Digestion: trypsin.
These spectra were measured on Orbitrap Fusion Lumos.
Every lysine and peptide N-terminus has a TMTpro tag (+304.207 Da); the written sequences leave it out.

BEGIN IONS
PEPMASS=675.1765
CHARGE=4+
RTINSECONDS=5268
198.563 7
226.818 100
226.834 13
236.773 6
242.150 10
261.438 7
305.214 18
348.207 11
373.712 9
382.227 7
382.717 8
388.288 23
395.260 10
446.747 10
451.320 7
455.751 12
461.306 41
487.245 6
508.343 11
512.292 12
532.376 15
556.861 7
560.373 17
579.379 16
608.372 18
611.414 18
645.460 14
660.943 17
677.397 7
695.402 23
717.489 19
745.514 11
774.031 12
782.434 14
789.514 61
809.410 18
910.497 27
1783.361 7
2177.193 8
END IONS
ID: GVFSSQLQLLVKPIAGK
How sure: 0.99
Mods: only the fixed ones
Elemental formula: C107[13C]21H216N24[15N]6O31
Calculated monoisotopic mass: 2696.6774 Da
Mass error: -0.2 ppm
Bonds covered: 13 of 16
Peak identities:
451.320	y1 +K
508.343	y2 +G
579.379	y3 +A
789.514	y5 +PI
395.260	y5 2+
611.414	y6 2+ +K
660.943	y7 2+ +V
717.489	y8 2+ +L
774.031	y9 2+ +L
461.306	b2 +GV
608.372	b3 +F
695.402	b4 +S
782.434	b5 +S
910.497	b6 +Q
677.397	b4-H2O
242.150	int. QL
532.376	int. VK
645.460	int. LVK
305.214	tag ion